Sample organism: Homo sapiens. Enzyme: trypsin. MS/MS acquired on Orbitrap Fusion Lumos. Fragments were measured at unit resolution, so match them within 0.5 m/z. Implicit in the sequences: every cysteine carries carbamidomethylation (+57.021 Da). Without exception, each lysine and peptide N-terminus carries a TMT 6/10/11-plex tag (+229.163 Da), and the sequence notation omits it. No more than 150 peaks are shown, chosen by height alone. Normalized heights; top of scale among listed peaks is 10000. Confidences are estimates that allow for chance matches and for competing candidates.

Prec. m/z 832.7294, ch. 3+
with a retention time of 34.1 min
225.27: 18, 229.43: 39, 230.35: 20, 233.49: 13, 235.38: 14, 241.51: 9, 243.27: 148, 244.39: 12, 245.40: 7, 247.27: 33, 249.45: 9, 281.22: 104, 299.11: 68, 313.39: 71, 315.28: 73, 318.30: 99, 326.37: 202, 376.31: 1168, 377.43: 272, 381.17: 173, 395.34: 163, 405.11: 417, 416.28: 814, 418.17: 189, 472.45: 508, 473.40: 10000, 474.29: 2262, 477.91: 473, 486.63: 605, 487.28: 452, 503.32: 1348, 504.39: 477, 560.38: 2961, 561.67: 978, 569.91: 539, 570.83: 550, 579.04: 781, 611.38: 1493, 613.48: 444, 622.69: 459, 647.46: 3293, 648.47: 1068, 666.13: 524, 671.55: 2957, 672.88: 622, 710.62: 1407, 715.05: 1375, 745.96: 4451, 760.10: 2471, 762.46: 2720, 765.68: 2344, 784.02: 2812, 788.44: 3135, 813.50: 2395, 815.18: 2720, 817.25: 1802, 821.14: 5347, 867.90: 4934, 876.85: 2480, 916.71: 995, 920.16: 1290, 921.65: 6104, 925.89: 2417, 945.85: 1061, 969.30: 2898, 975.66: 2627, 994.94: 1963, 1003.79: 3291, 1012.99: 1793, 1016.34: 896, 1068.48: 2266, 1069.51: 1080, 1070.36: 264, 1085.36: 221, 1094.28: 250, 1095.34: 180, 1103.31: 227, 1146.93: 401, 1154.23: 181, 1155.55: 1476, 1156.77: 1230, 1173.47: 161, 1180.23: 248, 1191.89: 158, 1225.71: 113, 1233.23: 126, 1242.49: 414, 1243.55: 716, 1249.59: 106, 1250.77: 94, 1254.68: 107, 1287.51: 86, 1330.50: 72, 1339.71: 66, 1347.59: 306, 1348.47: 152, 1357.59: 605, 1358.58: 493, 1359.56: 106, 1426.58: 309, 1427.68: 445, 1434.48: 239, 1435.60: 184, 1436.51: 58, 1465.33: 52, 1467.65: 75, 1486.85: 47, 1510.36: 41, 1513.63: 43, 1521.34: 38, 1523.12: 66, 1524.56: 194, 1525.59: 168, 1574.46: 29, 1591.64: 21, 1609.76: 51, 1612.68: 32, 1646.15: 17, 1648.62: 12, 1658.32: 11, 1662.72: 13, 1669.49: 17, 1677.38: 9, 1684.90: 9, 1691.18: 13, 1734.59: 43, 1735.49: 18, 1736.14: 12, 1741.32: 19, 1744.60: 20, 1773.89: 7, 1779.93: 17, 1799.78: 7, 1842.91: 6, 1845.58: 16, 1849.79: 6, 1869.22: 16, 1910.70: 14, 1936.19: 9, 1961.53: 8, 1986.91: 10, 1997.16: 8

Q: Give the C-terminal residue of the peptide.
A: Residue: lysine (K).

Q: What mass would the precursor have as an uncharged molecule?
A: It comes to 2495.166 Da, via (m/z − 1.00728) × 3.

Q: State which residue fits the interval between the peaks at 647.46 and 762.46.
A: gap=115.00; residue=aspartate (D); residue mass=115.03

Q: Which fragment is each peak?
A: 376.31 y_1, 473.40 y_2, 560.38 y_3, 647.46 y_4, 762.46 y_5, 715.05 y_11++, 788.44 y_12++, 416.28 b_1, 503.32 b_2, 921.65 b_6, 1068.48 b_7, 1155.55 b_8, 1357.59 b_10, 867.90 b_13++, 925.89 b_14++, 969.30 b_15++, 579.04 y_9-H3PO4++, 1243.55 y_10-H3PO4, 622.69 y_10-H3PO4++, 666.13 y_11-H3PO4++, 1426.58 b_11-H3PO4, 876.85 b_14-H3PO4++, 916.71 b_14-H2O++, 920.16 b_15-H3PO4++, 1003.79 b_16-H2O++, 671.55 y_10++ or b_4, 377.43 y_1 13C, 474.29 y_2 13C, 504.39 b_2 13C, 648.47 y_4 13C, 1069.51 b_7 13C, 1358.58 b_10 13C

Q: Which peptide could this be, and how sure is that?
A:
1) WSPAYSFSSDS(ph)PLDSSPK - 99%

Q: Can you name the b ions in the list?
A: b1, b2, b6, b7, b8, b10, b13, b14 and b15.

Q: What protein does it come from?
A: Diacylglycerol lipase-beta (DAGLB, Q8NCG7), residues 569 to 586.